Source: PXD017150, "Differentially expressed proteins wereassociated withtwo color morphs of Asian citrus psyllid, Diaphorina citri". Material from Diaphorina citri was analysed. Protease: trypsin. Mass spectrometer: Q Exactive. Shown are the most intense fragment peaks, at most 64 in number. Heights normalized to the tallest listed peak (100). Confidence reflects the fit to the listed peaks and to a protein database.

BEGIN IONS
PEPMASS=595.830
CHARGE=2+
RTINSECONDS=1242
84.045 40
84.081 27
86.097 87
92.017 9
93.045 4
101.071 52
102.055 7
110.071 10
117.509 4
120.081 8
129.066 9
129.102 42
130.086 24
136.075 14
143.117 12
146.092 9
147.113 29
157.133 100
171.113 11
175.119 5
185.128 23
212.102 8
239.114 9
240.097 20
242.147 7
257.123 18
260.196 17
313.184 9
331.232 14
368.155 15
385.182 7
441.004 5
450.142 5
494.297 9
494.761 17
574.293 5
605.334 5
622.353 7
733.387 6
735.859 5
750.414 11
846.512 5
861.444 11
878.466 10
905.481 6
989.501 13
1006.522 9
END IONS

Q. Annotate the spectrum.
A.
| m/z | ion |
|---|---|
| 147.113 | y1 |
| 260.196 | y2 |
| 331.232 | y3 |
| 494.297 | y4 |
| 622.353 | y5 |
| 750.414 | y6 |
| 878.466 | y7 |
| 1006.522 | y8 |
| 185.128 | b2 |
| 313.184 | b3 |
| 129.102 | y1-H2O |
| 130.086 | y1-NH3 |
| 605.334 | y5-NH3 |
| 733.387 | y6-NH3 |
| 861.444 | y7-NH3 |
| 989.501 | y8-NH3 |
| 157.133 | a2 |
| 242.147 | IQ internal |
| 257.123 | QQ internal |
| 385.182 | QQQ internal |
| 84.045 | Imm-Q-NH3 |
| 84.081 | Imm-K-NH3 |
| 86.097 | Imm-L/I |
| 101.071 | Imm-Q |
| 136.075 | Imm-Y |

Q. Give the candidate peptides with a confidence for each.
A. AIQQQQYALK
Conf.: very strong

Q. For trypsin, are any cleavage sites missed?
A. Missed cleavages: none.

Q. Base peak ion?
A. The m/z 157.133 peak is a2, meaning the first 2 residues (AI), charge 1+, minus CO.